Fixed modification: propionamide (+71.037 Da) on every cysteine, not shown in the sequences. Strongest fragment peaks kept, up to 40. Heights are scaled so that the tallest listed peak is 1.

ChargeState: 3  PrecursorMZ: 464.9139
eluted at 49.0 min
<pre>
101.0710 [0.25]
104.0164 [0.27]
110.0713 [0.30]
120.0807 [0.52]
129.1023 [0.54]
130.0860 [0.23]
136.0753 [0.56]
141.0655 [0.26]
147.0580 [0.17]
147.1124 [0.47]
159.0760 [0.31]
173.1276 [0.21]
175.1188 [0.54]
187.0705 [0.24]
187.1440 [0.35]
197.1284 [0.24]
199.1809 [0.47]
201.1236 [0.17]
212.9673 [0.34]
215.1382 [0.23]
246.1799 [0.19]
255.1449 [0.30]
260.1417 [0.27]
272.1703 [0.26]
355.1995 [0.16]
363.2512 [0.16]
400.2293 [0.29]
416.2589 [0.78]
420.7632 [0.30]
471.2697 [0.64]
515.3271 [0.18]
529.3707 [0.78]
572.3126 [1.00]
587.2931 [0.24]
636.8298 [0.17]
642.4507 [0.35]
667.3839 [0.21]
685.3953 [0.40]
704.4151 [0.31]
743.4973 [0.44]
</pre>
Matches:
1. CLYASVLTAQPR, probability 0.99
Modified residues: only the fixed ones
Monoisotopic mass: 1391.7231 Da
Error: -2.3 ppm
Share of listed intensity explained: 35%
Cleavages seen: 6 of 11
From protein: Elongation factor 2 (EEF2, Q3SYU2)
Position in protein: 728-739
Species: Bos taurus
Order taken from the database: C1-V6
Peak labels:
<pre>
101.0710 [0.25] Imm-Q
104.0164 [0.27] unknown
110.0713 [0.30] unknown
120.0807 [0.52] unknown
129.1023 [0.54] unknown
130.0860 [0.23] unknown
136.0753 [0.56] Imm-Y
141.0655 [0.26] unknown
147.0580 [0.17] a1
147.1124 [0.47] unknown
159.0760 [0.31] unknown
173.1276 [0.21] unknown
175.1188 [0.54] y1
187.0705 [0.24] unknown
187.1440 [0.35] unknown
197.1284 [0.24] unknown
199.1809 [0.47] unknown
201.1236 [0.17] unknown
212.9673 [0.34] unknown
215.1382 [0.23] unknown
246.1799 [0.19] unknown
255.1449 [0.30] y2-NH3
260.1417 [0.27] a2
272.1703 [0.26] y2
355.1995 [0.16] unknown
363.2512 [0.16] unknown
400.2293 [0.29] y3
416.2589 [0.78] unknown
420.7632 [0.30] unknown
471.2697 [0.64] y4
515.3271 [0.18] unknown
529.3707 [0.78] unknown
572.3126 [1.00] y5
587.2931 [0.24] unknown
636.8298 [0.17] unknown
642.4507 [0.35] unknown
667.3839 [0.21] y6-H2O
685.3953 [0.40] y6
704.4151 [0.31] unknown
743.4973 [0.44] unknown
</pre>

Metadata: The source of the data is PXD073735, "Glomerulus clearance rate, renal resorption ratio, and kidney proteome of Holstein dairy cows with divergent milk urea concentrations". Sample from Bos taurus. The study asks why Holstein dairy cows with high milk urea concentrations have lower renal clearance of urea, uric acid and creatinine. It compares renal clearance and the kidney cortex and medulla proteome of 9 high-milk-urea cows with 9 low-milk-urea cows kept on the same diet. Recorded for this sample: strain: German Holstein; material: kidney cortex and medulla; medium: total mixed ration, 15% crude protein. Enzymatic digestion was performed using trypsin. Source instrument: Q Exactive HF.